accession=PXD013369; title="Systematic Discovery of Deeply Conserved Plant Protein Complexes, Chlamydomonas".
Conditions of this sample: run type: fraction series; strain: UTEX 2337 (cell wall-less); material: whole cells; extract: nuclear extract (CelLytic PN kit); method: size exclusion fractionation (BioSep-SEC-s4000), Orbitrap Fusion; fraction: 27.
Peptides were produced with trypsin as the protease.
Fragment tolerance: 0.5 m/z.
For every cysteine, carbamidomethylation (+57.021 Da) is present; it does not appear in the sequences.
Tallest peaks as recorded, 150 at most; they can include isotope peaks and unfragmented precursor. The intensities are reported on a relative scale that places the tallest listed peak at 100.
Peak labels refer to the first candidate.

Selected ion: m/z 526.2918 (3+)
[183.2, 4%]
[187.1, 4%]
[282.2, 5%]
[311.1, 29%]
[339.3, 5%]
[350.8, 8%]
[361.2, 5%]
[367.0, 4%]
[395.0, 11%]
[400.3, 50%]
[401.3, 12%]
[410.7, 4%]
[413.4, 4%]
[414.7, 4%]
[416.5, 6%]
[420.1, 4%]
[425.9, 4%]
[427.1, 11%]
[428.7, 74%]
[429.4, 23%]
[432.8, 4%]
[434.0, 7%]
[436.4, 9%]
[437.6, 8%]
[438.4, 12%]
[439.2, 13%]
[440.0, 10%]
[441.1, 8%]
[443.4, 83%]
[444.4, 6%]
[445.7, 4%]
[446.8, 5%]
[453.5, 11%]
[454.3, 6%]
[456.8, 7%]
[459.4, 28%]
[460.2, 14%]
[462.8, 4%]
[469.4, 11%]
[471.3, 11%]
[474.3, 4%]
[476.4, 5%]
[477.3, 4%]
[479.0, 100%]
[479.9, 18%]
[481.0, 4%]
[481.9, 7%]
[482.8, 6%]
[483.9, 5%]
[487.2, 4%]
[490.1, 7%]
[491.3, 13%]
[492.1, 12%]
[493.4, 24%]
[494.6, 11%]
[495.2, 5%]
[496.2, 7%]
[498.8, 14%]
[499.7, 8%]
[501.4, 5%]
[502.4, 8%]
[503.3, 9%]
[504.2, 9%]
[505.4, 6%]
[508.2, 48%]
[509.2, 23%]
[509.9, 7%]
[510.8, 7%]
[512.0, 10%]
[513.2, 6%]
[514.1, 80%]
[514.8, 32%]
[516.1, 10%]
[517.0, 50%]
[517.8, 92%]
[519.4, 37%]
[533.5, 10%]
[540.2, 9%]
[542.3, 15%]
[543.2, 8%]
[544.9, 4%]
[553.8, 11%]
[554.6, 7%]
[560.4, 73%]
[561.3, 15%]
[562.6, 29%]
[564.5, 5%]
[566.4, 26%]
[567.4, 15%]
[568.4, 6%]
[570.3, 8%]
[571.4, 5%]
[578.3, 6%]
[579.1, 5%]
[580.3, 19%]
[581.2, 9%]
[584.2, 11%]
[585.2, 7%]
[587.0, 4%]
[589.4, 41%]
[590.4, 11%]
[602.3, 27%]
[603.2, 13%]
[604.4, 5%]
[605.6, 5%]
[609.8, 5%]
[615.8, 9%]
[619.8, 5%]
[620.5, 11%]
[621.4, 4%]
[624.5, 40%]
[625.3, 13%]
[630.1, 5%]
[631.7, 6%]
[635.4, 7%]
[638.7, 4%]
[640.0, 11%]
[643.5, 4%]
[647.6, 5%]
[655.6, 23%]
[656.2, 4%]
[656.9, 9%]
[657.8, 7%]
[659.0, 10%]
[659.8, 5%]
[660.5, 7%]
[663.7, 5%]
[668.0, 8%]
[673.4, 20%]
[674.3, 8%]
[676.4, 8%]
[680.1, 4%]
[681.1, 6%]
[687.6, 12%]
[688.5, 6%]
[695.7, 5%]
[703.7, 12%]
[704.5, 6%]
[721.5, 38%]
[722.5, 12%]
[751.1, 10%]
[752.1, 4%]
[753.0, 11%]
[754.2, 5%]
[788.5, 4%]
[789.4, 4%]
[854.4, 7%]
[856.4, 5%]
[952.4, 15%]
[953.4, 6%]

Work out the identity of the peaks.
b3 339.3 | y4 400.3 | y4 isotope 401.3 | y9++ 428.7 | b4 436.4 | b9++ 438.4 | y5 471.3 | y10++ 479.0 | y11++ 514.8 | y6 542.3 | b11++ 553.8 | b12++ 589.4 | b6 620.5 | b6 isotope 621.4 | b7 721.5 | b7 isotope 722.5 | y9 856.4

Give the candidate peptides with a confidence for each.
KPIPLATPGCAAPGAR (very strong)